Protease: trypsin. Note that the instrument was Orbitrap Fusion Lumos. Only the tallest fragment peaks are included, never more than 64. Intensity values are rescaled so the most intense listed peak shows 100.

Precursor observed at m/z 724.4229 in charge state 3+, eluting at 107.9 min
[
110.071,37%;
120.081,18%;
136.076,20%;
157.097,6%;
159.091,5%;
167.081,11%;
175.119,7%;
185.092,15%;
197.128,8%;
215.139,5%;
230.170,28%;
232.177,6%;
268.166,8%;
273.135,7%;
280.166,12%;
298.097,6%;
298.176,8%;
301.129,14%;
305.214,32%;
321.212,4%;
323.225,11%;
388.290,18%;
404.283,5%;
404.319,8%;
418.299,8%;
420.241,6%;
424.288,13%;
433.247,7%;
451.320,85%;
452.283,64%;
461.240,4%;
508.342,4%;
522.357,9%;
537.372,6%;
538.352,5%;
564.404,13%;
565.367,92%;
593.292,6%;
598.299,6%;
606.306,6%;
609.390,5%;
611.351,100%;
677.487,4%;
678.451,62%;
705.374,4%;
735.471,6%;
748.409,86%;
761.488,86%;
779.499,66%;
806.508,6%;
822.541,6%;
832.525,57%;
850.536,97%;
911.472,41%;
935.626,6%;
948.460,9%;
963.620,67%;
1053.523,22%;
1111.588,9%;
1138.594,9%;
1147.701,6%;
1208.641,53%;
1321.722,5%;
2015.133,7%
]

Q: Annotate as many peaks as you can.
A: y1 +K(tmtpro) 451.32 | y2 +C(cam) 611.35 | y3 +H 748.41 | y4 +Y 911.47 | y6 +SI 1111.59 | y7 +P 1208.64 | y8 +L 1321.72 | b1 +(tmtpro)-F 452.28 | b2 +I 565.37 | b3 +I 678.45 | b4 +T 779.50 | b5 +A 850.54 | b6 +L 963.62 | b8 +PS 1147.70 | b4-H2O 761.49 | b5-H2O 832.53 | a1 424.29 | a2 537.37 | a5 822.54 | a6 935.63 | internal PS-CO 157.10 | internal PS-H2O 167.08 | internal PS 185.09 | internal IT-H2O 197.13 | internal IT 215.14 | internal YH-CO 273.14 | internal LPS-H2O 280.17 | internal HC(cam) 298.10 | internal LPS 298.18 | internal YH 301.13 | internal PSIY 461.24 | internal PSIYH 598.30 | imm. H 110.07 | imm. F 120.08 | imm. Y 136.08 | tag ion 305.21

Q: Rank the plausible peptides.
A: (tmtpro)-FIITALPSIYHC(cam)K(tmtpro) (confidence 0.99)

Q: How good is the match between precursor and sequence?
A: That is an error of 0.0 ppm, since the calculated m/z is 724.4229.